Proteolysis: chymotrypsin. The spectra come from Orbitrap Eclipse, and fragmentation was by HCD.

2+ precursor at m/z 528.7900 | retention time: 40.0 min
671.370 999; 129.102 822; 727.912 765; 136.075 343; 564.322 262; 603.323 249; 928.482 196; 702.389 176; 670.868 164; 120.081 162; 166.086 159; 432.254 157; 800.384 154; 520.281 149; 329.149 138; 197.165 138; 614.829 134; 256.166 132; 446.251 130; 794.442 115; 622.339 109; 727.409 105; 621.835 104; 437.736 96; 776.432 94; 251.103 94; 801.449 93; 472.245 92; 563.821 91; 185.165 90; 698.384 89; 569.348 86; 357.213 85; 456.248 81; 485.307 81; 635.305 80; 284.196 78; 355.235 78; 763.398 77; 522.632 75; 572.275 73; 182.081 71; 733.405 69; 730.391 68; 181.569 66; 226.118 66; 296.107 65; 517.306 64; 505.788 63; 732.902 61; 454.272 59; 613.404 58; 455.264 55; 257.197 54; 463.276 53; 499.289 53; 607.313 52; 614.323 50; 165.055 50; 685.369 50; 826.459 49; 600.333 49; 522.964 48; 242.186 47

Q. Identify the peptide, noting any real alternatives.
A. KKDLKDYF (prob. 0.99)

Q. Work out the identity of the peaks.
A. 136.075 -> Y immonium | 928.482 -> y7 | 120.081 -> F immonium | 166.086 -> y1 | 800.384 -> y6 | 520.281 -> precursor-NH3++ | 329.149 -> y2 | 446.251 -> b7++ | 437.736 -> b7-NH3++ | 357.213 -> KDL internal | 485.307 -> b4 | 572.275 -> y4 | 613.404 -> b5 | 257.197 -> b2

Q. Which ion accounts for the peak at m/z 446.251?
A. m/z 446.251 is b7++: the first 7 residues (KKDLKDY), charge 2+.

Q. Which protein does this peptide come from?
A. Heterogeneous nuclear ribonucleoprotein D0 (HNRNPD, Q14103), residues 110 to 117; the same sequence is also encoded elsewhere (other genes: 1).

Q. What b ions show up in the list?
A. b2, b4, b5 and b7.

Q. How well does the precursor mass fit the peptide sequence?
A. Against the calculated m/z of 528.7898, the error is +0.3 ppm.